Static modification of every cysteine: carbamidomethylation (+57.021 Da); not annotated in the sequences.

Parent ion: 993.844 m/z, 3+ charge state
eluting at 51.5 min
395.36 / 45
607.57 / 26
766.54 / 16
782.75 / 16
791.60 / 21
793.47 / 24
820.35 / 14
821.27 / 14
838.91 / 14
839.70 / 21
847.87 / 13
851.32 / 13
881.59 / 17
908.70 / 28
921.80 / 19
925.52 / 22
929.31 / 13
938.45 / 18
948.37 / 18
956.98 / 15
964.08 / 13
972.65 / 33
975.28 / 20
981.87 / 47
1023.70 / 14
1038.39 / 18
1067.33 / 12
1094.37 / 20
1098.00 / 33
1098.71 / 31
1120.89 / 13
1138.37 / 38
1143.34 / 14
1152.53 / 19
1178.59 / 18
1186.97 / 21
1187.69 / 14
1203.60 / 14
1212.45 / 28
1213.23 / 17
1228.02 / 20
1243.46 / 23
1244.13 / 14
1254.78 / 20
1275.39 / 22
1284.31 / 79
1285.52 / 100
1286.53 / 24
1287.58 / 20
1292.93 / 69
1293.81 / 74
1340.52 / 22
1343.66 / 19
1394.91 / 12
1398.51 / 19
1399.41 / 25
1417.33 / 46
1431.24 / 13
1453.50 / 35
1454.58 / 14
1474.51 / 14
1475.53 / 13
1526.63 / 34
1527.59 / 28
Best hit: TKELGPEAVINSTIGALM[+15.9949]DDDGELVTFK 0.90
Monoisotopic mass: 2978.4794 Da
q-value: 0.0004
Measured neutral mass: 2978.510 Da
Residues the ladder does not order: T1-L4, G5-V9, S12-T13, G15-A16, G22-E23
Ion assignments:
395.36 / 45 "y3+"
607.57 / 26 "y5+"
766.54 / 16 "n/a"
782.75 / 16 "n/a"
791.60 / 21 "b16++"
793.47 / 24 "y7+"
820.35 / 14 "y15++"
821.27 / 14 "n/a"
838.91 / 14 "b17-H2O++"
839.70 / 21 "n/a"
847.87 / 13 "b17++"
851.32 / 13 "n/a"
881.59 / 17 "n/a"
908.70 / 28 "n/a"
921.80 / 19 "b18++"
925.52 / 22 "b9+"
929.31 / 13 "n/a"
938.45 / 18 "n/a"
948.37 / 18 "n/a"
956.98 / 15 "n/a"
964.08 / 13 "n/a"
972.65 / 33 "n/a"
975.28 / 20 "n/a"
981.87 / 47 "n/a"
1023.70 / 14 "y9+"
1038.39 / 18 "b10+"
1067.33 / 12 "n/a"
1094.37 / 20 "b21++"
1098.00 / 33 "n/a"
1098.71 / 31 "n/a"
1120.89 / 13 "n/a"
1138.37 / 38 "y10+"
1143.34 / 14 "n/a"
1152.53 / 19 "b11+"
1178.59 / 18 "n/a"
1186.97 / 21 "b23++"
1187.69 / 14 "n/a"
1203.60 / 14 "n/a"
1212.45 / 28 "n/a"
1213.23 / 17 "n/a"
1228.02 / 20 "n/a"
1243.46 / 23 "b24++"
1244.13 / 14 "n/a"
1254.78 / 20 "y24++"
1275.39 / 22 "n/a"
1284.31 / 79 "b25-H2O++"
1285.52 / 100 "y11+"
1286.53 / 24 "y11+ M+1"
1287.58 / 20 "n/a"
1292.93 / 69 "b25++"
1293.81 / 74 "n/a"
1340.52 / 22 "b13+"
1343.66 / 19 "b26++"
1394.91 / 12 "n/a"
1398.51 / 19 "y12+"
1399.41 / 25 "n/a"
1417.33 / 46 "b27++"
1431.24 / 13 "n/a"
1453.50 / 35 "n/a"
1454.58 / 14 "n/a"
1474.51 / 14 "n/a"
1475.53 / 13 "n/a"
1526.63 / 34 "y14+"
1527.59 / 28 "y14+ M+1"

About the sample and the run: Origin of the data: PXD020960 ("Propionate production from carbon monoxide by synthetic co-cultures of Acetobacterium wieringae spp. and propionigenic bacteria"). Species in the dataset: Acetobacterium wieringae and Anaerotignum neopropionicum DSM 3847. The sample: strain: Acetobacterium wieringae strain JM + Anaerotignum neopropionicum DSM 3847; material: cell pellet; treatment: carbon monoxide with 20 mM acetate; medium: basal medium with 1 mM formate, 0.1 g/L yeast extract, 20 mM acetate, CO/N2/CO2 (50:30:20) headspace; time: day 4; extract: SDS lysate, in-gel trypsin digest; fraction: gel slice 2. The peptides come from proteins digested with trypsin. The spectra come from LTQ Orbitrap, and fragmentation was by CID. Fragment tolerance: 0.5 m/z.